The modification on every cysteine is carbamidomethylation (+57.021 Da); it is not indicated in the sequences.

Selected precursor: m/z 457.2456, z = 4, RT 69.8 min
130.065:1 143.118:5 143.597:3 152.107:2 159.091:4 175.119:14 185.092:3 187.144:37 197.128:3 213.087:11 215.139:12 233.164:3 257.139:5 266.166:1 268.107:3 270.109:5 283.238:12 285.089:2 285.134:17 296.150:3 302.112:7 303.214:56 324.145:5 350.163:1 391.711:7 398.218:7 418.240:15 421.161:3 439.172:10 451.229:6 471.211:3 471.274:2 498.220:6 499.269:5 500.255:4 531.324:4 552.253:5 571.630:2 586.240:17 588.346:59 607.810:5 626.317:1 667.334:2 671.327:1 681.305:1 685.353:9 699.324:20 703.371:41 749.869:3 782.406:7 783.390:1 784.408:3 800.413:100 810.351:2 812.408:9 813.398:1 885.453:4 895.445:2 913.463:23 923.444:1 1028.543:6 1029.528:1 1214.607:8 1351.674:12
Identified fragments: y1 +R = 175.12, y2 +K = 303.21, y3 +D = 418.24, y4 +L = 531.32, y4(2+) = 266.17, y5 +G = 588.35, y6 +D = 703.37, y9 +DLP = 1028.54, y10 +W = 1214.61, y10(2+) = 607.81, y11 +H = 1351.67, y11(3+) = 451.23, y12(2+) +F = 749.87, y12(3+) = 500.26, y14(3+) +TL = 571.63, b2 +IT = 215.14, b7 = 913.46, y2-NH3(2+) = 143.60, y7-H2O = 782.41, y7-H2O(2+) = 391.71, y11-H2O(2+) = 667.33, b2-H2O = 197.13, b7-H2O = 895.45, a2 = 187.14, internal-PD-CO = 185.09, internal-PD = 213.09, internal-FH-CO = 257.14, internal-PDG = 270.11, internal-FH = 285.13, internal-HW-CO = 296.15, internal-WD = 302.11, internal-HW = 324.15, internal-LFH = 398.22, internal-HWD = 439.17, internal-FHW = 471.21, internal-PDGLD = 498.22, internal-TLFH = 499.27, internal-HWDL = 552.25, internal-FHWD = 586.24, internal-PDGLDK = 626.32, W immonium = 159.09
Putative peptide: ITLFHWDLPDGLDKR (0.99)
Elemental formula: C85H128N22O23 | Error: +0.6 ppm | Backbone bonds with an ion: 13 of 14 | Source protein: beta-glucosidase (SMACR_02293, A0A8S8ZHS7) | Protein positions: 116-130 | Species: Sordaria macrospora | Observed mass: 1824.953 Da | Cleavage: one end was not made by the enzyme

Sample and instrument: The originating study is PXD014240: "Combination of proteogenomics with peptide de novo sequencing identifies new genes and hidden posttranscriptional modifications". The origin of the sample is Sordaria macrospora. The sample: strain: R19027 (wild type); genotype: wild type; genome: PRJNA391581; material: mycelium; time: 7 days; medium: BMM liquid medium; method: trypsin digestion, pH 8. The peptides result from digestion with trypsin.